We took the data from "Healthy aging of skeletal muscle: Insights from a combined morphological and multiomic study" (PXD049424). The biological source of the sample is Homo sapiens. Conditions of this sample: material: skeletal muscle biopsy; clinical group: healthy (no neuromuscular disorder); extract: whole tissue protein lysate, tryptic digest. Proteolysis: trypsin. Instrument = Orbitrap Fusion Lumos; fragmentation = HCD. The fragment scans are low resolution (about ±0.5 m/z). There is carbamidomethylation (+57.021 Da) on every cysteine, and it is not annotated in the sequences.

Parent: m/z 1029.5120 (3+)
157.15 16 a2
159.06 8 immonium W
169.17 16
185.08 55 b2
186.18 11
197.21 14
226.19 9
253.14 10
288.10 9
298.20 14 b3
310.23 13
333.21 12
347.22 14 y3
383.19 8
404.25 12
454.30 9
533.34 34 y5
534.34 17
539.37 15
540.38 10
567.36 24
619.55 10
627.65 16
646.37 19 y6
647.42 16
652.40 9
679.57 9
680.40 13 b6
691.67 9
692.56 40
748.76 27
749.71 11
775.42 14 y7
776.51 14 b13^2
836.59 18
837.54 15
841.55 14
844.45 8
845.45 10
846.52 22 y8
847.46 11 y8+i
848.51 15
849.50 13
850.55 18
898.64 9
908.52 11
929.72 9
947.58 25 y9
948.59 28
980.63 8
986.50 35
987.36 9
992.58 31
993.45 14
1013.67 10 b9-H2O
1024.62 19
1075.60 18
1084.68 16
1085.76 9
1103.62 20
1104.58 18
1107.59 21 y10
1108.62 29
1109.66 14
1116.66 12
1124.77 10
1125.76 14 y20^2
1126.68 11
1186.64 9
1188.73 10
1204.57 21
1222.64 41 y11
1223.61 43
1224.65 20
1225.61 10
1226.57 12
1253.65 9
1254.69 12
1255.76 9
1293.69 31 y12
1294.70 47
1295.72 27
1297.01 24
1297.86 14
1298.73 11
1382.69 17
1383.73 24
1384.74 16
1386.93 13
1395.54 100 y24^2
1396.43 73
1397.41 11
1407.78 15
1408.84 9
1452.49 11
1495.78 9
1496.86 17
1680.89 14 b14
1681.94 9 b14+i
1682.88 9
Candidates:
#1 LALPVWR(+0.98)PPDFEEELADCTAELGETVK, probability 0.70
#2 LALPVWRPPDFEEELADCTAELGETVK selected as M+1, probability 0.15
#3 none of these, probability 0.15
The extra dalton could be deamidation or an isotope peak.
Protein: Obscurin (OBSCN, Q5VST9) | Location: 6006-6032 | Measured neutral mass: 3085.514 Da